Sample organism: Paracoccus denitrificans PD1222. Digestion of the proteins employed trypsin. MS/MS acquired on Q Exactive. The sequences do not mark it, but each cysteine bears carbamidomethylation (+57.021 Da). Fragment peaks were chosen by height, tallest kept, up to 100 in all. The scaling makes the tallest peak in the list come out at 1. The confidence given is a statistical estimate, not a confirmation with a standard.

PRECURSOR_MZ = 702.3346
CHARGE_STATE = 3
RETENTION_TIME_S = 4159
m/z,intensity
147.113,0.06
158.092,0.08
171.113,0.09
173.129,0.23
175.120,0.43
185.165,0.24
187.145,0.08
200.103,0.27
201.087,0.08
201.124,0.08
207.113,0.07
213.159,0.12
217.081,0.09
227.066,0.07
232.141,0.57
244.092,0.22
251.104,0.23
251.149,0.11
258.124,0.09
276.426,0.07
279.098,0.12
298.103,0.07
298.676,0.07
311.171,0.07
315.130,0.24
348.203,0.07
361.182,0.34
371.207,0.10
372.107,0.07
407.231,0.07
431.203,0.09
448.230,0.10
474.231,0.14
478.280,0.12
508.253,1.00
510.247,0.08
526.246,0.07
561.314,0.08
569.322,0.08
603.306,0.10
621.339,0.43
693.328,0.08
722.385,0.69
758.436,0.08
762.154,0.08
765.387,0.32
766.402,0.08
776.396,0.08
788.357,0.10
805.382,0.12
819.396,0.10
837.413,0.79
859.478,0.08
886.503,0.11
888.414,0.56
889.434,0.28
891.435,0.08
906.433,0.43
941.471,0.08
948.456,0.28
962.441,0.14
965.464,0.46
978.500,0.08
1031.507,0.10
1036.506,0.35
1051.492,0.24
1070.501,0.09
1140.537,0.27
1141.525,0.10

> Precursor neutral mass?
It comes to 2103.982 Da, via (m/z − 1.00728) × 3.

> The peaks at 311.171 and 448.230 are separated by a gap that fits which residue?
The observed gap, 137.059, agrees with the residue mass of histidine (H), 137.059.

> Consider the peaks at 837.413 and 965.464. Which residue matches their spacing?
The two peaks differ by 128.051; this matches glutamine (Q), residue mass 128.059.

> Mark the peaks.
175.12	y1
232.14	y2
361.18	y3
508.25	y4
621.34	y5
722.39	y6
837.41	y7
965.46	y8
1036.51	y9
311.17	b3
448.23	b4
561.31	b5
805.38	b7
906.43	b8
1140.54	b10
158.09	y1-NH3
819.40	y7-H2O
948.46	y8-NH3
474.23	y8-H2O(2+)
510.25	y9-NH3(2+)
431.20	b4-NH3
788.36	b7-NH3
888.41	b8-H2O
1051.49	b9-H2O
526.25	b9-H2O(2+)
200.10	internal AQ
217.08	internal DT
244.09	internal QD
251.15	internal HL
315.13	internal AQD

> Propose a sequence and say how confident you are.
1. NPVHLDETYAQDTIFEGR (prob. 99%)

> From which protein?
MaoC domain protein dehydratase (Pden_3661, A1B884), residues 44 to 61.